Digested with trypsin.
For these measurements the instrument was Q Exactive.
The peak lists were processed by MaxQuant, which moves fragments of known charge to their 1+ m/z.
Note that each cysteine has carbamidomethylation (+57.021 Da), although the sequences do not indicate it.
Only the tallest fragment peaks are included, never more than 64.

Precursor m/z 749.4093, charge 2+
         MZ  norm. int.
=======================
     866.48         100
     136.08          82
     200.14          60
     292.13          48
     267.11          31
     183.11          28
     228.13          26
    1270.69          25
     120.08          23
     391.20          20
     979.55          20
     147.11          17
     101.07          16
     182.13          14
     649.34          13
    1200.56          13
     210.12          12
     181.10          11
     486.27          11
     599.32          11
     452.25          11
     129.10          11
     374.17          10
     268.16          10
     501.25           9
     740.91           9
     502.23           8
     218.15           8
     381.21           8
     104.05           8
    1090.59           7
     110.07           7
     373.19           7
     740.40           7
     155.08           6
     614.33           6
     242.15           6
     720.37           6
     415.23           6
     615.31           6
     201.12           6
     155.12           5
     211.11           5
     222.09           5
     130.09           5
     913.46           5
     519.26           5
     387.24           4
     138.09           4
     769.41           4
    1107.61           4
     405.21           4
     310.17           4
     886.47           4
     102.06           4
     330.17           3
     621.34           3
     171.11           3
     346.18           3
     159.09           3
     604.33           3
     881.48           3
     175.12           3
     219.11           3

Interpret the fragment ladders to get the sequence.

The neutral mass of the precursor (m/z 749.4093, 2+) is 1496.804 Da.

y ions, from the C-terminus, starting at water plus a proton (19.018):
y1 147.11: +128.09 = K
y2 218.15: +71.04 = A
y3 381.21: +163.06 = Y
y4 452.25: +71.04 = A
y5 599.32: +147.07 = F
y7 769.41: +170.09 = a gap that may be A + V, or G + L/I (this step gives no order)
y8 866.48: +97.07 = P
y9 979.55: +113.07 = L/I
y10 1107.61: +128.06 = Q
y11 1270.69: +163.08 = Y
Subtracting the last y ion from MH+: 227.12 = a gap that may be A + R, or L/I + N, or Q + V (this step gives no order)

b series from the N-terminal end, starting value H+ (1.007):
b2 228.13: +227.12 = a gap that may be A + R, or L/I + N, or Q + V (this step gives no order)
b3 391.20: +163.07 = Y
b4 519.26: +128.06 = Q

From these steps alone: (227.12 Da)YQLP(170.09 Da)FAYAK. Mass does not tell L from I, so L stands for either.

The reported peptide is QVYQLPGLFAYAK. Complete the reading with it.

- QV: calculated 227.127, observed 227.12
- GL: calculated 170.106, observed 170.09
Its calculated mass is 1496.803 Da, and the precursor gives 1496.804.

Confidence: 0.99
Peak identities: 866.48 [y8], 136.08 [Imm-Y], 200.14 [a2], 292.13 [internal-YQ], 228.13 [b2], 1270.69 [y11], 120.08 [Imm-F], 391.20 [b3], 979.55 [y9], 147.11 [y1], 101.07 [a1], 649.34 [internal-PGLFAY], 210.12 [b2-H2O], 486.27 [internal-PGLFA], 599.32 [y5], 452.25 [y4], 129.10 [y1-H2O], 374.17 [b3-NH3], 268.16 [internal-LPG], 501.25 [b4-H2O], 740.91 [parent-H2O^2 M+1], 502.23 [b4-NH3], 218.15 [y2], 381.21 [y3], 1090.59 [y10-NH3], 373.19 [b3-H2O], 740.40 [parent-H2O^2], 155.08 [internal-PG], 614.33 [b5-H2O], 242.15 [internal-QL], 415.23 [internal-PGLF], 615.31 [b5-NH3], 201.12 [y2-NH3], 211.11 [b2-NH3], 130.09 [y1-NH3], 519.26 [b4], 769.41 [y7], 1107.61 [y10], 405.21 [internal-YQL], 171.11 [internal-GL], 881.48 [b8-H2O], 219.11 [internal-FA]